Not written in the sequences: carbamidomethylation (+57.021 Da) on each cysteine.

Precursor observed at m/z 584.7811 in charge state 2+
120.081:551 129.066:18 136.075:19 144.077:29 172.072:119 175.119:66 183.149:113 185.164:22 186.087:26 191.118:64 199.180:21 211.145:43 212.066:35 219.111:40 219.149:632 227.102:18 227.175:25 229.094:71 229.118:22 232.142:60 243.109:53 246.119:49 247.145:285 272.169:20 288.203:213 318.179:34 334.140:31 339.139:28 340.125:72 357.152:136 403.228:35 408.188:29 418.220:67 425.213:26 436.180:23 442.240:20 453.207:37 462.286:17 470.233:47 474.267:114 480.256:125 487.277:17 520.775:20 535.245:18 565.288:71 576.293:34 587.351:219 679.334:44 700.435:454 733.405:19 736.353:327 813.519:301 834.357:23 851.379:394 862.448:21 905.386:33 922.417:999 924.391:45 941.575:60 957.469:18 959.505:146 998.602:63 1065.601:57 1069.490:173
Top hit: VFADGNFWGR [99%]
Mods: none
Formula: C55H73N15O14
Calculated mass: 1167.5461 Da
Error: +1.3 ppm
Share of listed intensity explained: 58%
Protein: Ornithine aminotransferase, mitochondrial (Oat, P29758)
Species: Mus musculus
Precursor neutral mass: 1167.548 Da
Residues the ladder does not order: none
Fragment matches:
y1	175.119
y2	232.142
y3	418.220
y4	565.288
y5	679.334
y6	736.353
y7	851.379
y8	922.417
y9	1069.490
y9^2	535.245
b2	247.145
b3	318.179
y7-NH3	834.357
y8-NH3	905.386
a2	219.149
int(GN-CO)	144.077
int(GN)	172.072
int(FA-CO)	191.118
int(FA)	219.111
int(FAD)	334.140
imm(F)	120.081

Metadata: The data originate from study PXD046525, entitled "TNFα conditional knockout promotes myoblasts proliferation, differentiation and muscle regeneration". Sample source (organism): Mus musculus. The sample: material: primary myoblasts; genotype: floxed control (Tnf flox); time: 2 days differentiation; extract: cytoplasmic protein fraction. Digestion: trypsin. Note that the data were acquired on Orbitrap Exploris 480 with HCD fragmentation.